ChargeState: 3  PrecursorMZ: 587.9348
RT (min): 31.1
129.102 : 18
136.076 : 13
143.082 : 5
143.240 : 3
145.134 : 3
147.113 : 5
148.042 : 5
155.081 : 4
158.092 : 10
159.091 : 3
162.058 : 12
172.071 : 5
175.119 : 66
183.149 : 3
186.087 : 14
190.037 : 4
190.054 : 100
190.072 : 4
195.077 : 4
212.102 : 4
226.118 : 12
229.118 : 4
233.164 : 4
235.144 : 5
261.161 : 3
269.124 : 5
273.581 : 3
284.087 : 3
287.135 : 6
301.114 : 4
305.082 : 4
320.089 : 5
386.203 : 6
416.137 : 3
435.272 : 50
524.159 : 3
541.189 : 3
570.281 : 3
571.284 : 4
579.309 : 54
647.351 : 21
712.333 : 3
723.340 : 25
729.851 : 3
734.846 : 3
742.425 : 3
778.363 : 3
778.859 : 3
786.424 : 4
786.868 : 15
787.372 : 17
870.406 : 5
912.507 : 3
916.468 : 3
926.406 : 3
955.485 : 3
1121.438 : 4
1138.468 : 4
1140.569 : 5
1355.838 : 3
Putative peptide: [+42.0106]-M[+15.9949]NGEDPQERPDFIR
Reliability: 0.90
Monoisotopic mass: 1760.7788 Da
Explained intensity: 69%
Neutral mass: 1760.783 Da
Ion assignments:
190.05  b1+
175.12  y1+
579.31  y9++
435.27  y3+
723.34  int PQERPD
647.35  y5+
787.37  y13++ M+1
786.87  y13++
226.12  int PQ
162.06  a1+
158.09  y1-NH3+
172.07  int NG
301.11  int NGE
233.16  int FI-CO
786.42  y6-NH3+
778.86  y13-NH3++ M+1
778.36  y13-NH3++
729.85  y12++
541.19  b5-CH4SO+
261.16  int FI

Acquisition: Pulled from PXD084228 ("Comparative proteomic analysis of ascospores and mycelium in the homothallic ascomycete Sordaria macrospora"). The sample originates from Sordaria macrospora. Experimental condition: genotype: wild type; medium: SWG medium. The digestion used trypsin. How were the spectra acquired? On Q Exactive HF, using HCD.